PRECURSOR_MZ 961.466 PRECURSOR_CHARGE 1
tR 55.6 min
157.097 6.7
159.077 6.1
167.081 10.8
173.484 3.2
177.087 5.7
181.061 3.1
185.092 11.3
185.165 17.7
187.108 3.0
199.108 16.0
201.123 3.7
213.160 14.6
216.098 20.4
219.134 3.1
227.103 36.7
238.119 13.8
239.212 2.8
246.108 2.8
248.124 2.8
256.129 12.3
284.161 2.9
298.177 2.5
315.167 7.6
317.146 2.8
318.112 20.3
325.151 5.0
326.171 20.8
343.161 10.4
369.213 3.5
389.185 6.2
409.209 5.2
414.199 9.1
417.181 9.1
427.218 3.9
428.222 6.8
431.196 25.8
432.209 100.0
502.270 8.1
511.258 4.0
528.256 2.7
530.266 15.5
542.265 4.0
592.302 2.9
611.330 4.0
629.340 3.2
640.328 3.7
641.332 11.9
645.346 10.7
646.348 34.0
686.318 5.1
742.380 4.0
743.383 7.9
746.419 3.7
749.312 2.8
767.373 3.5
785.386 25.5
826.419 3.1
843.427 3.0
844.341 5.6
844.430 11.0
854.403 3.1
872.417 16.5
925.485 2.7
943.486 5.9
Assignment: IVCDVPSASA, 99%
Modified residues: none | Chemical formula: C40H68N10O15S | Calculated mass: 960.4586 Da | Bond coverage: 6 of 9 | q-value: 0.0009 | Species: Homo sapiens | Precursor neutral mass: 960.459 Da
Interpreted peaks:
mz,ion
432.21,y5
431.20,b4
785.39,b8
318.11,internal VCD
185.17,a2
872.42,b9
530.27,b5
213.16,b2
238.12,internal PSA-H2O
256.13,internal PSA
343.16,internal PSAS
417.18,internal VCDV
414.20,y5-H2O
502.27,a5
159.08,y2-H2O
177.09,y2
767.37,b8-H2O
854.40,b9-H2O
284.16,internal VPS
749.31,y8
317.15,y4-H2O
248.12,y3
246.11,internal SAS

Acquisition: Sample organism: Homo sapiens. HLA-I complexes from SK-N-MC/HLA-A*02:01 cells were immunoprecipitated (bb7.2 then w6/32) and acid-eluted. Peptides were fractionated on monolithic C18 RP-HPLC into pools, then analysed label-free on an Orbitrap Fusion. Sample conditions: run type: fraction series; strain: SK-N-MC expressing HLA-A*02:01; material: cells; health: Ewing sarcoma; treatment: untreated; extract: HLA class I peptides (bb7.2 immunoprecipitation); fraction: 4. Protease: none. Instrument = Orbitrap Fusion.